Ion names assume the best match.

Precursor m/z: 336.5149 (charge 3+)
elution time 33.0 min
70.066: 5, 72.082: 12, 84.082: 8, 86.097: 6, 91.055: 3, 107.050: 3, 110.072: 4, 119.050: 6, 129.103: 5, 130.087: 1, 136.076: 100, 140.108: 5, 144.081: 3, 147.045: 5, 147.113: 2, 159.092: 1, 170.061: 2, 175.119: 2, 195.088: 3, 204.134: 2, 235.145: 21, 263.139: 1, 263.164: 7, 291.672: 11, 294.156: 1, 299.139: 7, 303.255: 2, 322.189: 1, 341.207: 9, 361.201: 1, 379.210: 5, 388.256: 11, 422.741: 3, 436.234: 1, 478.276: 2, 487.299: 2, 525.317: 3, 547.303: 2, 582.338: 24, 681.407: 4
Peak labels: y1 (147.11), y2 (204.13), y3 (388.26), y4 (525.32), y4^2 (263.16), y5 (582.34), y5^2 (291.67), y6 (681.41), y6^2 (341.21), y7^2 (422.74), y1-18 (129.10), y1-17 (130.09), a2 (299.14), int. GH (195.09), int. YV-28 (235.15), int. YV (263.14), int. VGH (294.16), int. HK[Propionyl] (322.19), int. GHK[Propionyl] (379.21), int. GHK[Propionyl]G (436.23), int. VGHK[Propionyl] (478.28), immonium V (72.08), immonium K-17 (84.08), immonium H (110.07), immonium Y (136.08)
Assignment: YYVGHK[Propionyl]GK
Certainty: fairly high, 90%
Alternative assignments: none
Mass error: -0.7 ppm; Bond coverage: 7 of 7; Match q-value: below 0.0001; Neutral mass: 1006.523 Da; Order not fixed by the main ion series: none

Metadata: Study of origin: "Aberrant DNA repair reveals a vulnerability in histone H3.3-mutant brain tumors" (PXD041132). The sample is from Homo sapiens. Experimental condition: strain: U2OS; material: cells (histone gel bands from total extract). The digest was prepared with trypsin. Peptides were fragmented with HCD and the spectra were recorded on Q Exactive HF.